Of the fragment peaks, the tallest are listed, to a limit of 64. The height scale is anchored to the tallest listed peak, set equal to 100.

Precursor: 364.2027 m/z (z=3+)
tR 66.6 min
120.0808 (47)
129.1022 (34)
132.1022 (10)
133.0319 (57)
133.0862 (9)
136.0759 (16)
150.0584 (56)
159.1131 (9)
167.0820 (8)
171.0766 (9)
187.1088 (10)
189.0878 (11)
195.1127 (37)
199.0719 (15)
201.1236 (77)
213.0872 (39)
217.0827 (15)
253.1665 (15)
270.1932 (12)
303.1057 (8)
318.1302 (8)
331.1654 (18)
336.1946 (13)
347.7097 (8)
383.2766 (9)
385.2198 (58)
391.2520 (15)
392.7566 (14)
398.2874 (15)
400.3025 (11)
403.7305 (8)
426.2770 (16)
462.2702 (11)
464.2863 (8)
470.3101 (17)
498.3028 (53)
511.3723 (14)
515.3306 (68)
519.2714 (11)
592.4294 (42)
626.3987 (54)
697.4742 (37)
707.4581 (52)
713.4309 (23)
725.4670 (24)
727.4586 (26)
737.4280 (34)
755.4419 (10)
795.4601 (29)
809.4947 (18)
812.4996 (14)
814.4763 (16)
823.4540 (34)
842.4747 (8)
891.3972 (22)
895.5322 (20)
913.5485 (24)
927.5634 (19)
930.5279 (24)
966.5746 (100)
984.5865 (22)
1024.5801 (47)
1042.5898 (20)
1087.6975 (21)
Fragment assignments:
150.06,y1
385.22,b3
498.30,b4
626.40,b5
725.47,b6
812.50,b7
707.46,b6-H2O
462.27,b8-H2O(2+)
201.12,a2
470.31,a4
697.47,a6
383.28,internal LRL
398.29,internal RLK
511.37,internal LRLK
Matches:
#1 DLRLKVSEM	firm
Modifications: none
Molecular formula: C46H83N13O15S
Precursor error: +1.0 ppm
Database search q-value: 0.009
Protein: Liprin-beta-1 (PPFIBP1, Q86W92)
Location: 209-217
Species: Homo sapiens
Residues whose order the peaks leave open: D1-R3

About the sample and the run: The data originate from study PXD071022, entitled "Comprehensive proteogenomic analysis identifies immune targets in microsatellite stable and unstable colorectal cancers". The specimen is from Homo sapiens. Sample details: material: primary tumor tissue (colon); clinical group: colorectal adenocarcinoma; extract: HLA class I peptides (W6/32 immunoprecipitation). Which protease was used? None; the peptides were measured undigested. For these measurements the instrument was Orbitrap Ascend.